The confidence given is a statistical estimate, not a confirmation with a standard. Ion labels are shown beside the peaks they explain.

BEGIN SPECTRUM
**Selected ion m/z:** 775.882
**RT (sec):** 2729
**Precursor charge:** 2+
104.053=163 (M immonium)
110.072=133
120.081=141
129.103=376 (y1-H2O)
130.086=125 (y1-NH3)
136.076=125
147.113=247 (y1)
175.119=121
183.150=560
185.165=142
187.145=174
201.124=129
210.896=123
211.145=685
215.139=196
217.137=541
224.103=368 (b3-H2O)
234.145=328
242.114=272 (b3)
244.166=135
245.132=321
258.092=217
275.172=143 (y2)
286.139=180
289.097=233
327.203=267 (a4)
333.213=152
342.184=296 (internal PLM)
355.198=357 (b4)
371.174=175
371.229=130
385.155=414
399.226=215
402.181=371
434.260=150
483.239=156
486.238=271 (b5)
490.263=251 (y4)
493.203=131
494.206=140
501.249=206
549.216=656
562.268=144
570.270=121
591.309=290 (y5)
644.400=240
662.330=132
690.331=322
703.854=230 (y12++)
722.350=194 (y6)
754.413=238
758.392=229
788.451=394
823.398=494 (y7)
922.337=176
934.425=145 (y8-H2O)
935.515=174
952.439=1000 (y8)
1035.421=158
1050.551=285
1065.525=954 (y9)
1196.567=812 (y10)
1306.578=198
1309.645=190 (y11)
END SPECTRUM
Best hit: GSPLMIETMTSQQK, probability 99%
Formula: C64H111N17O23S2
Monoisotopic mass: 1549.7480 Da
Bond coverage: 11 of 13
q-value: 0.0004
Protein: Glutamate carboxypeptidase 2 (LOC116299245, A0A6P8IDT3)
Location: 474-487
Measured neutral mass: 1549.749 Da
Residues the ladder does not order: G1-S2, S11-Q12

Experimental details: Sample origin: Actinia fragacea. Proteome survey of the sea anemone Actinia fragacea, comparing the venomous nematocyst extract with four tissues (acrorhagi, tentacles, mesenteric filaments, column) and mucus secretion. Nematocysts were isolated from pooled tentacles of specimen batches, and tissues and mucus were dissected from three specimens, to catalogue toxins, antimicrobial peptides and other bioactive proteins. Conditions of this sample: extract: SDT buffer protein extract, trypsin digest. Cleavage enzyme: trypsin. The instrument was Q Exactive HF, and the fragmentation method was HCD.